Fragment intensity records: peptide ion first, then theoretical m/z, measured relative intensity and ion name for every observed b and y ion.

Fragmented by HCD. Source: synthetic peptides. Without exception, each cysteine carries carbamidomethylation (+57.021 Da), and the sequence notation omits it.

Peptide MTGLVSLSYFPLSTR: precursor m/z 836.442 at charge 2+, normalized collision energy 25
[175.119:3][y1]  [233.095:6][b2]  [276.167:3][y2]  [290.117:14][b3]  [363.199:5][y3]
[403.201:26][b4]  [502.269:22][b5]  [573.336:38][y5]  [589.301:4][b6]  [702.385:8][b7]
[720.404:31][y6]  [789.417:3][b8]  [883.467:32][y7]  [952.481:4][b9]  [970.499:80][y8]
[1083.583:29][y9]  [1099.549:5][b10]  [1170.615:100][y10]  [1269.684:40][y11]  [1382.768:2][y12]
[1439.789:5][y13]

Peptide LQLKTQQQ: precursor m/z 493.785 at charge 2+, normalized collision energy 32
[147.076:48][y1]  [242.150:86][b2]  [275.135:11][y2]  [355.234:10][b3]  [437.243:6][y7++]
[504.241:14][y4]  [584.377:7][b5]  [632.336:34][y5]  [712.435:6][b6]  [745.420:100][y6]
[873.479:11][y7]

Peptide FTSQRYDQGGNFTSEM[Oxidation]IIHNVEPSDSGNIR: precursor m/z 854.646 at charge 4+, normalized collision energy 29
[175.119:5][y1]  [249.123:21][b2]  [423.209:37][y8++]  [546.299:26][y5]  [620.315:8][b5]
[627.779:16][b11++]  [661.326:11][y6]  [662.816:18][y12++]  [701.313:21][b12++]  [721.344:8][y19+++]
[748.358:18][y7]  [778.366:5][y21+++]  [781.687:5][b20+++]  [797.373:5][y22+++]  [845.411:100][y8]
[849.417:16][y15++]  [898.405:11][b7]  [913.939:5][y16++]  [957.455:34][y17++]  [974.454:24][y9]
[1007.979:34][y18++]  [1026.464:16][b8]  [1027.476:11][y27+++]  [1056.486:13][y28+++]  [1073.522:18][y10]
[1081.513:18][y19++]  [1083.485:8][b9]  [1115.005:5][b19++]  [1138.534:5][y20++]  [1140.507:13][b10]
[1187.565:16][y11]  [1195.556:8][y22++]  [1254.550:21][b11]  [1286.082:18][b22++]  [1324.624:18][y12]

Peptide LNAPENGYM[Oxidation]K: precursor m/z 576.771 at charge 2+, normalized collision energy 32
[147.113:9][y1]  [228.134:100][b2]  [294.148:8][y2]  [299.171:23][b3]  [427.689:50][y7++]
[457.212:3][y3]  [463.208:18][y8++]  [514.233:8][y4]  [628.276:14][y5]  [757.319:12][y6]
[854.371:88][y7]  [925.408:33][y8]  [1039.451:10][y9]

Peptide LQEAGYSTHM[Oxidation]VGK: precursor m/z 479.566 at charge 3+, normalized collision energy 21
[204.134:2][y2]  [242.150:32][b2]  [371.193:4][b3]  [388.192:2][y7++]  [450.238:1][y4]
[469.724:2][y8++]  [498.234:9][y9++]  [533.753:19][y10++]  [587.297:3][y5]  [598.274:100][y11++]
[662.314:21][b6]  [688.345:2][y6]  [775.377:3][y7]  [995.461:2][y9]

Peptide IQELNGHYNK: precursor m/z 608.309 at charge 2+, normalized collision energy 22
[147.113:5][y1]  [242.150:68][b2]  [261.156:11][y2]  [371.193:23][b3]  [424.219:10][y3]
[484.277:9][b4]  [487.738:6][y8++]  [535.257:3][b9++]  [551.767:43][y9++]  [561.278:4][y4]
[598.320:4][b5]  [618.299:13][y5]  [655.341:2][b6]  [732.342:24][y6]  [792.400:7][b7]
[845.426:26][y7]  [955.463:9][b8]  [974.469:100][y8]  [1069.506:8][b9]  [1102.528:6][y9]

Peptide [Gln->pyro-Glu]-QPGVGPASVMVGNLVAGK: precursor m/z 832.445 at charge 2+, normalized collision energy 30
[147.113:22][y1]  [204.134:40][y2]  [209.092:8][b2]  [275.171:53][y3]  [365.182:55][b4]
[374.240:31][y4]  [422.203:100][b5]  [487.324:9][y5]  [519.256:31][b6]  [590.293:59][b7]
[621.847:29][y13++]  [650.358:20][y14++]  [658.388:77][y7]  [677.325:11][b8]  [757.457:45][y8]
[776.394:14][b9]  [888.497:94][y9]  [987.566:54][y10]  [1074.598:72][y11]  [1145.635:15][y12]
[1242.688:63][y13]  [1290.651:9][b14]  [1299.709:58][y14]

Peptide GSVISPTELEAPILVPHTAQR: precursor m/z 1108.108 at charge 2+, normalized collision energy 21
[175.119:6][y1]  [244.129:4][b3]  [303.178:2][y2]  [357.213:3][b4]  [374.215:3][y3]
[444.245:5][b5]  [475.262:3][y4]  [709.374:100][y6]  [771.388:5][b8]  [808.442:10][y7]
[884.472:6][b9]  [886.489:25][y16++]  [921.526:7][y8]  [930.005:16][y17++]  [986.547:6][y18++]
[1013.515:9][b10]  [1084.552:22][b11]  [1131.663:36][y10]  [1202.700:14][y11]  [1294.689:2][b13]
[1331.743:8][y12]  [1407.773:3][b14]  [1444.827:5][y13]  [1506.841:31][b15]  [1674.917:2][y15]
[1771.970:7][y16]  [1859.002:3][y17]

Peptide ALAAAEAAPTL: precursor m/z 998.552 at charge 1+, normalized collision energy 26
[233.150:1][y2]  [256.166:6][b3]  [327.203:17][b4]  [330.202:30][y3]  [398.240:25][b5]
[401.239:13][y4]  [472.277:2][y5]  [527.282:38][b6]  [598.320:100][b7]  [601.319:2][y6]
[669.357:62][b8]  [672.356:1][y7]  [766.409:2][b9]  [867.457:1][b10]